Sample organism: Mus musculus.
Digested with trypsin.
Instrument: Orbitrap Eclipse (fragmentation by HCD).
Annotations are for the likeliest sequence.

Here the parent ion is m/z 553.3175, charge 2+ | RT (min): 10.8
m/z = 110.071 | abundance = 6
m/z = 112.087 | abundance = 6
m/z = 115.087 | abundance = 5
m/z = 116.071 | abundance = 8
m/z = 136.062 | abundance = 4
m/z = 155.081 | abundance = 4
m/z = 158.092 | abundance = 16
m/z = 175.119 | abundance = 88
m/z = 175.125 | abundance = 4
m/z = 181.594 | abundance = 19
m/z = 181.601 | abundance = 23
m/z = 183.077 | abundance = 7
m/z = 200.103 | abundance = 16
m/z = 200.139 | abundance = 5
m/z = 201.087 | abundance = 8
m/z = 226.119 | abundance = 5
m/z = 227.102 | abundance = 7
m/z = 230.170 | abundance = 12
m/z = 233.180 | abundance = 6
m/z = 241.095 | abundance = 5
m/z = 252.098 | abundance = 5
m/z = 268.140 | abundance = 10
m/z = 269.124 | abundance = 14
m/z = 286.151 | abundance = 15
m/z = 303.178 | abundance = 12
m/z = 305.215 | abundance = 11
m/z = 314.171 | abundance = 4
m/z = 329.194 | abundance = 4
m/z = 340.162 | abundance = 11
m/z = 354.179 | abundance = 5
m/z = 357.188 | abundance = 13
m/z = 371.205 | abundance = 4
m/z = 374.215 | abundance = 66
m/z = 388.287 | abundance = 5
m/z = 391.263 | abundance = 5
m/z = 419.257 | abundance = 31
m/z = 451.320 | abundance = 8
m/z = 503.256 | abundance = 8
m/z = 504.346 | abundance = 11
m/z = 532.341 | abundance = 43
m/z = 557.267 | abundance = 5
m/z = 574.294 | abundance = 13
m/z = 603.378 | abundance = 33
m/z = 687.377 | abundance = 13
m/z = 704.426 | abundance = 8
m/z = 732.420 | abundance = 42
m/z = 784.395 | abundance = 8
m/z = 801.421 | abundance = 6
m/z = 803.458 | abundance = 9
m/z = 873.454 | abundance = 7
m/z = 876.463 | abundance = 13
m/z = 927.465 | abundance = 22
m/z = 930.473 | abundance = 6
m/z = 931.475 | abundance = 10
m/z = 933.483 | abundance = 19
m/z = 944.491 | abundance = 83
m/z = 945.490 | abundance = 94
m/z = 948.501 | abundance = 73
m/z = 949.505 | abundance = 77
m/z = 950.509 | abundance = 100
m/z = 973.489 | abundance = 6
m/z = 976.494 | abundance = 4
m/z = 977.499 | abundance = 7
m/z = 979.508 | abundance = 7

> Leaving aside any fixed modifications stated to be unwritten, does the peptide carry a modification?
Yes, list a TMTpro tag on the N-terminus.

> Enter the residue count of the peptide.
It contains 7 residues.

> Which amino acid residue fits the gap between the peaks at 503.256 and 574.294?
A gap of 71.038 fits alanine (A), residue mass 71.037.

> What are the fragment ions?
{"175.119": "y1", "374.215": "y3", "532.341": "b2", "732.420": "b4", "603.378": "b3", "419.257": "b1", "158.092": "y1-17", "286.151": "y2-17", "357.188": "y3-17", "687.377": "y6", "574.294": "y5", "303.178": "y2", "504.346": "a2", "305.215": "tag ion", "803.458": "b5", "503.256": "y4", "704.426": "a4", "112.087": "immonium R-17", "391.263": "a1", "557.267": "y5-17", "314.171": "int(LAE)"}

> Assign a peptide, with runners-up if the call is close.
[TMTpro]-NLAEAQR
ID confidence: 0.99
Competing matches: nothing close

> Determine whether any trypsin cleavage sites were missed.
No site was missed.

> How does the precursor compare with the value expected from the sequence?
The theoretical value, m/z 553.3179, yields a relative error of -0.7 ppm.

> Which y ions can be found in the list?
y1, y2, y3, y4, y5 and y6.

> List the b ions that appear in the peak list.
b1, b2, b3, b4 and b5.